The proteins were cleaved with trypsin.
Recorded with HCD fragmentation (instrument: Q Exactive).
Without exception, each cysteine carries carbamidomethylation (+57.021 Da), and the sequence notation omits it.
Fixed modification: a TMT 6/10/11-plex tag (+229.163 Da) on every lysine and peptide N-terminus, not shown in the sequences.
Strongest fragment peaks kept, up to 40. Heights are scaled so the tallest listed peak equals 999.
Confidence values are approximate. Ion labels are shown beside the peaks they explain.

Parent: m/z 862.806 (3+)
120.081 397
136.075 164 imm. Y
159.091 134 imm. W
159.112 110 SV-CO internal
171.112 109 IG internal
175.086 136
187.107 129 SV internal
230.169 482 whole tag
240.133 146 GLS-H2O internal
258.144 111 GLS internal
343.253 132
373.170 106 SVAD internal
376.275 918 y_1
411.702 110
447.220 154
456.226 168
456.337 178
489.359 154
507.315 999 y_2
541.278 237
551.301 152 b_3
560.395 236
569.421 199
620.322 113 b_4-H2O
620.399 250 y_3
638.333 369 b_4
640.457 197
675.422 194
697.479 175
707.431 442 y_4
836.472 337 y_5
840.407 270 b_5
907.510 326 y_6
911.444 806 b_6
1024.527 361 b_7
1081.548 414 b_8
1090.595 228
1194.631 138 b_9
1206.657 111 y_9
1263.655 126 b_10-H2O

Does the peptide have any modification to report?
Yes, the peptide bears oxidation on W5.

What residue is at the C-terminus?
K (lysine).

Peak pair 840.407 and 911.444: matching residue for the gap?
Observed difference: 71.037. Matching residue: alanine (A). Residue mass: 71.037.

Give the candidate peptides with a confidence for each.
- GYTSW(ox)AIGLSVADLAESIMK (confidence 90%)